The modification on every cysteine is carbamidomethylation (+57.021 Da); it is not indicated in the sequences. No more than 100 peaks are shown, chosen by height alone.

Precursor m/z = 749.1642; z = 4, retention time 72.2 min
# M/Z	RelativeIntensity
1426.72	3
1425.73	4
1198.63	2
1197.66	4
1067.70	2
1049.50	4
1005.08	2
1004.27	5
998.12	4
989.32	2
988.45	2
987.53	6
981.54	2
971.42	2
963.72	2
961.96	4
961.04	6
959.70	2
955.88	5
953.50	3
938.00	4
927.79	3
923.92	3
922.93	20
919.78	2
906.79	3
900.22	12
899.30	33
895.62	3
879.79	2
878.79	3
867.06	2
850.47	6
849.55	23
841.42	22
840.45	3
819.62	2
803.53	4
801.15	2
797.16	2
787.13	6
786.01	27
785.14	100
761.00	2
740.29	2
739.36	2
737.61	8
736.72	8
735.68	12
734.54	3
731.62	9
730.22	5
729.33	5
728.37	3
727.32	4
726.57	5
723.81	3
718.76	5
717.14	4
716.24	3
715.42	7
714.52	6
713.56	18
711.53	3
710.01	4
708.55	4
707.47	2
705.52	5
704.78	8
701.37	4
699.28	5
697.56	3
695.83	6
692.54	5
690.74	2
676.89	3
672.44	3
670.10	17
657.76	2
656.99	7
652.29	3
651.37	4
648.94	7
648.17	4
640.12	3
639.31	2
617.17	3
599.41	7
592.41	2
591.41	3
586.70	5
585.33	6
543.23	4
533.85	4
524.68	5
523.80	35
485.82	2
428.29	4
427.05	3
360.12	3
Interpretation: IDMINQGKSPIVEPGLEELLAEGVKTGR - confident
Mods: none; Mass error: +12.5 ppm; Cleavages seen: 8 of 27; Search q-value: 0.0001
Annotation: [(785.14, "y15(2+)"), (523.80, "y15(3+)"), (849.55, "y16(2+)"), (899.30, "y17(2+)"), (670.10, "y19(3+)"), (841.42, "y24(3+)"), (922.93, "y26(3+)"), (360.12, "b3"), (715.42, "b6"), (987.53, "b9"), (1197.66, "b11"), (1425.73, "b13"), (713.56, "b13(2+)"), (716.24, "b6 13C"), (988.45, "b9 13C"), (1198.63, "b11 13C"), (1426.72, "b13 13C")]

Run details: Experimental condition: organism: Azotobacter chroococcum; strain: NCIMB 8003; material: cells. Protein cleavage by trypsin. Data were collected with CID fragmentation on Orbitrap Fusion. MS2 resolution: low (0.5 m/z tolerance).